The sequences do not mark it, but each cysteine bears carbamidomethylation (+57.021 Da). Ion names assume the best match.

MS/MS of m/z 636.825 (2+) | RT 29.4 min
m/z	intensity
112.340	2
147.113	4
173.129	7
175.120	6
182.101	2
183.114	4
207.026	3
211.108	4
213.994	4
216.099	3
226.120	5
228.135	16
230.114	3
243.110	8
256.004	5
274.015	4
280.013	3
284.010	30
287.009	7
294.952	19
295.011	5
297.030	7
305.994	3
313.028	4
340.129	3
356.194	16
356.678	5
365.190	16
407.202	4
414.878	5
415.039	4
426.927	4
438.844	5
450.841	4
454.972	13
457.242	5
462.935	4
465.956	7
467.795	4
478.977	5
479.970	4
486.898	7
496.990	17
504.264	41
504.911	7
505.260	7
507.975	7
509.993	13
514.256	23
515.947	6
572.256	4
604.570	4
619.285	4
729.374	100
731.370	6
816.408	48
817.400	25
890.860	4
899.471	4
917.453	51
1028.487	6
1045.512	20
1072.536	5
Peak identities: 175.120 is y_1, 504.264 is y_4, 729.374 is y_6, 365.190 is y_6 2+, 816.408 is y_7, 917.453 is y_8, 1045.512 is y_9, 228.135 is b_2, 356.194 is b_3, 457.242 is b_4, 356.678 is y_6-NH3 2+, 1028.487 is y_9-NH3, 514.256 is y_9-H2O 2+, 211.108 is b_2-NH3, 226.120 is int. PQ, 230.114 is int. QT, 243.110 is int. NQ
Proposed sequence: LNQTSPQPTMR
Confidence: 0.99
Also possible: n/a
Modifications: none; Calculated monoisotopic mass: 1271.6292 Da; Explained intensity: 55%; Backbone bonds with an ion: 6 of 10; Species: Homo sapiens; Neutral mass: 1271.635 Da; Order not shown by the fragments: L1-N2, P6-Q7, P8-M10

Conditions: This sample is of Homo sapiens origin. These are HCD spectra.